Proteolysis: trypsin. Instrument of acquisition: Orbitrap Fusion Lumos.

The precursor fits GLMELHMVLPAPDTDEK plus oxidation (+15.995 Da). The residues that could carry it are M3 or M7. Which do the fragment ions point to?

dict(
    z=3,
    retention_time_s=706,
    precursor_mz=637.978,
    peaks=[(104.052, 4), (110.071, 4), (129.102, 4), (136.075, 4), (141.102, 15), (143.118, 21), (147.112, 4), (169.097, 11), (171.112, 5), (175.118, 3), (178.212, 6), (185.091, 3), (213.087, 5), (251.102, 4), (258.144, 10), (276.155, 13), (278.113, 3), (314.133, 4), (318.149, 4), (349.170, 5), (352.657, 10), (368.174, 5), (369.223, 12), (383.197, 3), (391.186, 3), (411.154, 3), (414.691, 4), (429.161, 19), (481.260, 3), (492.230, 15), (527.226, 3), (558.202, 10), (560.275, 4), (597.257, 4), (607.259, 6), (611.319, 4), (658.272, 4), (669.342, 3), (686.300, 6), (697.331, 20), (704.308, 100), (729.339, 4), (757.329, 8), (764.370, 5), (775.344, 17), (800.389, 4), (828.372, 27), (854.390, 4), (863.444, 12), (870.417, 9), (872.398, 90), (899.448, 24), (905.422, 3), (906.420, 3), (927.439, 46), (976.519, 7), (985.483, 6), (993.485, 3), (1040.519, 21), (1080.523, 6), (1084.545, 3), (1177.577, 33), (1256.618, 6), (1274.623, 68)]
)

The observation of b6++ at 349.170, b5+ at 560.275 and b6+ at 697.331 is consistent with M3 and inconsistent with M7. The modification lies on M3, hence GLM[Oxidation]ELHMVLPAPDTDEK.

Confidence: 0.99
Ions assigned: immonium M = 104.052, immonium H = 110.071, y1-H2O+ = 129.102, internal-PA-CO = 141.102, a2+ = 143.118, y1+ = 147.112, internal-PA = 169.097, b2+ = 171.112, internal-PD-CO = 185.091, internal-PD = 213.087, y2-H2O+ = 258.144, y2+ = 276.155, internal-PDT = 314.133, b3+ = 318.149, b6++ = 349.170, y6++ = 352.657, internal-HMV = 368.174, y3+ = 391.186, b7++ = 414.691, internal-PDTD = 429.161, internal-LHMV = 481.260, y4+ = 492.230, internal-M[Oxidation]ELH = 527.226, internal-PDTDE = 558.202, b5+ = 560.275, y5+ = 607.259, a6+ = 669.342, y6-H2O+ = 686.300, b6+ = 697.331, y6+ = 704.308, y7-H2O+ = 757.329, b7-CH4SO+ = 764.370, y7+ = 775.344, b7+ = 828.372, y8-H2O+ = 854.390, b8-CH4SO+ = 863.444, y8+ = 872.398, a8+ = 899.448, b8+ = 927.439, b9-CH4SO+ = 976.519, y9+ = 985.483, b9+ = 1040.519, y10+ = 1084.545